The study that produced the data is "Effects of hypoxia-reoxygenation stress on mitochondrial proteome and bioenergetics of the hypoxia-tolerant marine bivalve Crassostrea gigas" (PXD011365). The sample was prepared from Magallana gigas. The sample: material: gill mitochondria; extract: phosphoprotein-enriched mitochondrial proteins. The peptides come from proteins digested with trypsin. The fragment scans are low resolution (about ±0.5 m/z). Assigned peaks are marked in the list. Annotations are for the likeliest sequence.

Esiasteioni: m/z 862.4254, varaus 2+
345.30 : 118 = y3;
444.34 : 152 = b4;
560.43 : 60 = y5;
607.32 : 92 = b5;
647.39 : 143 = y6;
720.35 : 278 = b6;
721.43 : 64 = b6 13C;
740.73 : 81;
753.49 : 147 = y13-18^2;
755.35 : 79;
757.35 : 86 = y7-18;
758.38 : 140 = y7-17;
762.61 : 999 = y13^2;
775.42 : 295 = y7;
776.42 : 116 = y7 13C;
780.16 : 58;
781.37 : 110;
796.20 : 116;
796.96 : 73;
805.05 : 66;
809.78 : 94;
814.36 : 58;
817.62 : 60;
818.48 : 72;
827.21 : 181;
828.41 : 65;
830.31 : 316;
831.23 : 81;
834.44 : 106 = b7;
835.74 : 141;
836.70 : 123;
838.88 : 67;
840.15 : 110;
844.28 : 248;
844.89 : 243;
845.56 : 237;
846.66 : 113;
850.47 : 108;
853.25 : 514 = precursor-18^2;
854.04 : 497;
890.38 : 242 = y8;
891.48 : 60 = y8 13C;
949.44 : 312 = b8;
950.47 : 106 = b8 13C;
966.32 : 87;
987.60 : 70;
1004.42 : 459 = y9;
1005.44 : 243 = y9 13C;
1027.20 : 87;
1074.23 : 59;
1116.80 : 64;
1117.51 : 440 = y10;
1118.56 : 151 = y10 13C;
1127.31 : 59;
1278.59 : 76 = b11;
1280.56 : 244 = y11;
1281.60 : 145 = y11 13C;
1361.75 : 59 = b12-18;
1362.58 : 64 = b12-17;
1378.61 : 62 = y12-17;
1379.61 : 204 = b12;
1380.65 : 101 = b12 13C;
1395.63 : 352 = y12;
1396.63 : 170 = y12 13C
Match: SLKDYLNDQSNTPTK
Confidence: 99%
Elemental formula: C73H118N20O28 | Monoisotopic mass: 1722.8424 Da | Precursor mass error: -3.6 ppm | Matched intensity: 64% | Bonds covered: 11 of 14 | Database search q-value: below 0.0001 | Observed mass: 1722.836 Da